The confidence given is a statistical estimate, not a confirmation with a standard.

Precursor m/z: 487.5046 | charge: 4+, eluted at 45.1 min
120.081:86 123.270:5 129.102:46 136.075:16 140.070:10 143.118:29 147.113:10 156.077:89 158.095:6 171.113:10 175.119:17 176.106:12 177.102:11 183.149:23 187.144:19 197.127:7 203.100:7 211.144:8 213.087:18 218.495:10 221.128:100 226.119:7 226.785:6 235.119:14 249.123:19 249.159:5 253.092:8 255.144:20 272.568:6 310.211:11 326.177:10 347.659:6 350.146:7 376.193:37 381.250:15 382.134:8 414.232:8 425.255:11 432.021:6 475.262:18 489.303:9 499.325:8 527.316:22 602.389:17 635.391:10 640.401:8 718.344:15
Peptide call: TFETINPHDEKPIVAVH
ID confidence: strong
Modifications: none; Molecular formula: C88H135N23O27; Calculated monoisotopic mass: 1945.9898 Da; Error: -0.2 ppm; Intensity explained: 56%; Neutral mass: 1945.989 Da; Peptide ends: one end was not made by the enzyme; Order taken from the database: T1-F2, E3-K11, P12-I13
Annotation:
* 221.128 = a2
* 156.077 = y1
* 120.081 = F immonium
* 143.118 = internal-VA-CO
* 183.149 = internal-PI-CO
* 255.144 = y2
* 249.123 = b2
* 381.250 = internal-PIVA
* 235.119 = internal-PH
* 425.255 = y4
* 310.211 = internal-PIV
* 635.391 = y6
* 171.113 = internal-VA
* 326.177 = y3
* 253.092 = internal-HD
* 382.134 = internal-HDE
* 211.144 = internal-PI
* 350.146 = internal-PHD

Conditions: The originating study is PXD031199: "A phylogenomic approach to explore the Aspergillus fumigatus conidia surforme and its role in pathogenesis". Sample conditions: material: conidial surface peptides (trypsin shaving); medium: potato dextrose agar. enzyme=trypsin. Mass spectrometer: Q Exactive HF.